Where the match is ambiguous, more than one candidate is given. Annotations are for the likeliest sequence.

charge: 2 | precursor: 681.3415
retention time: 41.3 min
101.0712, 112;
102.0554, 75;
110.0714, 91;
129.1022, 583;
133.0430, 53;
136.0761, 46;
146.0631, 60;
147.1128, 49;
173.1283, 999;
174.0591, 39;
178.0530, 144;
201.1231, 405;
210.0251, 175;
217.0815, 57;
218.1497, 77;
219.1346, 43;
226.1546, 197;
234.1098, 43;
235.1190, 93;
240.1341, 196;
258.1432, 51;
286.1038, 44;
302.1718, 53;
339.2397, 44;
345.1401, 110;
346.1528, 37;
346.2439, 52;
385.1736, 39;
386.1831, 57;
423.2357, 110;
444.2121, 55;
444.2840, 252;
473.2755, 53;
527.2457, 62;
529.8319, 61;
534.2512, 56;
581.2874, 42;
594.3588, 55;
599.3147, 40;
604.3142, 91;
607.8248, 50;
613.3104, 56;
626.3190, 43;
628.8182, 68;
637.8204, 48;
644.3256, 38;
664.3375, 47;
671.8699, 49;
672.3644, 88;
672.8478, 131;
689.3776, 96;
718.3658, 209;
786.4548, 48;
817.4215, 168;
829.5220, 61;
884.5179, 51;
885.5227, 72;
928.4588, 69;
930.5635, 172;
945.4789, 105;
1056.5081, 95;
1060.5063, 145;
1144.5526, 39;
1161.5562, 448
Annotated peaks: 219.1346 = y2 +LS; 444.2840 = y4 +PK; 604.3142 = y5 +C[+57.0215]; 718.3658 = y6 +N; 817.4215 = y7 +V; 945.4789 = y8 +Q; 1060.5063 = y9 +D; 1161.5562 = y10 +T; 581.2874 = y10^2; 201.1231 = b2 +TV; 302.1718 = b3 +T; 644.3256 = b6 +DQV; 628.8182 = b11^2; 928.4588 = y8-NH3; 527.2457 = b5-H2O; 626.3190 = b6-H2O; 173.1283 = a2; 217.0815 = internal-TD; 226.1546 = internal-PK; 339.2397 = internal-PKL; 345.1401 = internal-TDQ; 386.1831 = internal-C[+57.0215]PK; 444.2121 = internal-VTDQ; 101.0712 = imm Q; 133.0430 = imm C(cam)
Top candidate: TVTDQVNC[+57.0215]PKLS (99%)
Mods: carbamidomethylation on C8
Calculated monoisotopic mass: 1360.6657 Da
Error: +2.0 ppm
Intensity explained: 54%
Bonds covered: 9 of 11
Source protein: Apolipoprotein D (APOD, P05090)
Position in protein: 178-189
Taxon: Homo sapiens
Measured neutral mass: 1360.668 Da
Order not fixed by the main ion series: T1-V2, P9-K10

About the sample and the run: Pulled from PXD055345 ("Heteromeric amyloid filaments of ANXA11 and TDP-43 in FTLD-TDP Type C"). Sample origin: Homo sapiens. Sample conditions: material: prefrontal cortex, sarkosyl-insoluble filament extract; clinical group: FTLD-TDP type C; extract: sarkosyl-insoluble, chymotrypsin digest; fraction: 2. The enzyme used for digestion was chymotrypsin. Run on Q Exactive Plus, fragmented with HCD.